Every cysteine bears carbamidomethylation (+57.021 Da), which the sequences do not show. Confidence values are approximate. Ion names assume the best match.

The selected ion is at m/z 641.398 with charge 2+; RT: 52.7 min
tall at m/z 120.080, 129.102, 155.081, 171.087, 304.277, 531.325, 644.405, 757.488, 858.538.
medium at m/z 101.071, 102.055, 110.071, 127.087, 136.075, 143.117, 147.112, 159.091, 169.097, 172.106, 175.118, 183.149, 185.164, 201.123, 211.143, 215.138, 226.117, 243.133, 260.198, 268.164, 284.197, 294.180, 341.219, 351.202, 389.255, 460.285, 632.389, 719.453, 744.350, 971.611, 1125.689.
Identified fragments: internal-GP-28 = 127.087, a2 = 129.102, internal-GP = 155.081, y1 = 175.118, internal-PL-28 = 183.149, internal-PL = 211.143, internal-LT = 215.138, internal-GPL = 268.164, y3 = 389.255, y4 = 460.285, y5 = 531.325, precursor-18^2 = 632.389, y6 = 644.405, y7 = 757.488, y8 = 858.538, y9 = 971.611, y11 = 1125.689
Rank 1: GVGPLTILAATLR
Confidence: 0.99
PTMs: none
Explained intensity: 59%
Bond coverage: 9 of 12
Protein: Uncharacterized protein (TGGT1_268990, S7V5E2)
Measured neutral mass: 1280.781 Da
Residues the ladder does not order: G1-V2, G3-P4, T11-L12

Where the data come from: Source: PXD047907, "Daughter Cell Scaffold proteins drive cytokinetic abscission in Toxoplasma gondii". Biological source: Toxoplasma gondii GT1. Sample conditions: material: tachyzoites. Cleavage enzyme: trypsin. Data acquired on Q Exactive.